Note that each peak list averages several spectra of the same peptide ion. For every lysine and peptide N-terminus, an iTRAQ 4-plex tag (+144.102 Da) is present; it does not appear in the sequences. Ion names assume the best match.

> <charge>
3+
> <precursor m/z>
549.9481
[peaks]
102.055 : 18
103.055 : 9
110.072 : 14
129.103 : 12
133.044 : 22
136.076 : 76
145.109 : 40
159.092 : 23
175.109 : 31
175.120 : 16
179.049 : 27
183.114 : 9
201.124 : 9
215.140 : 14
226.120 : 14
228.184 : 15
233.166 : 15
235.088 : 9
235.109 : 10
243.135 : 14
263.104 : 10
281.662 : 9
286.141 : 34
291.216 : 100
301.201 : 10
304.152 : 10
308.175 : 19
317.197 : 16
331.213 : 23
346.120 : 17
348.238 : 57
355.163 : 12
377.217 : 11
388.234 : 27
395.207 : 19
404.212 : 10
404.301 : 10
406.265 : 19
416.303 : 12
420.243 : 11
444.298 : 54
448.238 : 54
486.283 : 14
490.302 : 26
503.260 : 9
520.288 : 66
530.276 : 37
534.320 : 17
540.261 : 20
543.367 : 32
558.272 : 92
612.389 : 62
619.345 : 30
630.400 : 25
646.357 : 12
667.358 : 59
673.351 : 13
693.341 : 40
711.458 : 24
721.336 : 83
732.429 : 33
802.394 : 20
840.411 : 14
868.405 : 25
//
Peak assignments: 136.076 Imm-Y, 145.109 tag ion, 291.216 y1, 308.175 b1, 388.234 y2-NH3, 395.207 b2, 503.260 y3-NH3, 520.288 y3, 530.276 a3, 540.261 b3-H2O, 558.272 b3, 667.358 y4, 693.341 a4, 721.336 b4, 840.411 a5, 868.405 b5
Best match: YSYYFIFDNK - 0.99
Modified residues: only the fixed ones
Calculated monoisotopic mass: 1646.8224 Da
Matched intensity: 43%
Bonds covered: 8 of 9
Order not shown by the fragments: D8-N9

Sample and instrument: The sample was sourced from Plasmodium falciparum. Fragment ions were generated by HCD.